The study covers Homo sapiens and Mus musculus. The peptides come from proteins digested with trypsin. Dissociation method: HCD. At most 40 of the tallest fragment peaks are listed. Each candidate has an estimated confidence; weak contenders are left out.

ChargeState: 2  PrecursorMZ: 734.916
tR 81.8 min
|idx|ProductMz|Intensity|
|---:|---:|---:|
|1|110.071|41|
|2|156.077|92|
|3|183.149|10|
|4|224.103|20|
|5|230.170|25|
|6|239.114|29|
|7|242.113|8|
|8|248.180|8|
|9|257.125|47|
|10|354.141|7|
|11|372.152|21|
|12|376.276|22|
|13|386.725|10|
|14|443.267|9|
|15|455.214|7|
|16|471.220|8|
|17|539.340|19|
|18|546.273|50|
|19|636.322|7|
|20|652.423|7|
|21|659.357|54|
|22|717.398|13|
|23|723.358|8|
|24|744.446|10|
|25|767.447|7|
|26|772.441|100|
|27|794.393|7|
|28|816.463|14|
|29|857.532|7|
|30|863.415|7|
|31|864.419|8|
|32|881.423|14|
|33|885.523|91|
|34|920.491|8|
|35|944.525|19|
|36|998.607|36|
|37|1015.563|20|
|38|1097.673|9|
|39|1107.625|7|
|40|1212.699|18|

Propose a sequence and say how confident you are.
(tmt)-NSDLLLLVDTH
Probability: 99%

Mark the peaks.
  156.077 y1 +H
  257.125 y2 +T
  372.152 y3 +D
  471.220 y4 +V
  546.273 b3 +(tmt)-NSD
  659.357 b4 +L
  772.441 b5 +L
  885.523 b6 +L
  998.607 b7 +L
  1097.673 b8 +V
  1212.699 b9 +D
  239.114 y2-18
  354.141 y3-18
  744.446 a5
  857.532 a6
  110.071 immonium H
  230.170 tag ion

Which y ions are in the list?
y1, y2, y3 and y4.

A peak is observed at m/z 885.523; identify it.
m/z 885.523 is due to b6, that is, the first 6 residues (NSDLLL), charge 1+.

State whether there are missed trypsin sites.
No missed sites.